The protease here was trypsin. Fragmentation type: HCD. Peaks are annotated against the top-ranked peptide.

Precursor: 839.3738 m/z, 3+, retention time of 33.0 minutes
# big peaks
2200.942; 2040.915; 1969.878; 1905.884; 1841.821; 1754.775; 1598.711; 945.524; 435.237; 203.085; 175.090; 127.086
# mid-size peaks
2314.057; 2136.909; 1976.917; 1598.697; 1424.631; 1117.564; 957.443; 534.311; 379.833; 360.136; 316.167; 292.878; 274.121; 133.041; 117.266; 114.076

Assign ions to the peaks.
  133.04 imm(C(cam))
  175.09 a2
  203.09 b2
  274.12 int(IC[Carbamidomethyl])
  316.17 b3
  360.14 int(C[Carbamidomethyl]AGA)
  435.24 y3
  534.31 y4
  945.52 y9
  1117.56 y11
  1424.63 y13
  1598.70 y15
  1754.78 y17
  1841.82 y18
  1905.88 y20-64
  1969.88 y20
  1976.92 y21-64
  2040.92 y21
  2200.94 y22
  2314.06 y23

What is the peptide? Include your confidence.
1. AMIC[Carbamidomethyl]AGASGVSSC[Carbamidomethyl]M[Oxidation]GDSGGPLVC[Carbamidomethyl]KK (99%)

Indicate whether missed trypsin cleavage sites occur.
The count is 1, after K24.

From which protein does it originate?
Chymotrypsinogen A (P00766, Bos taurus), residues 179 to 203 (other genes whose proteins hold it: 1).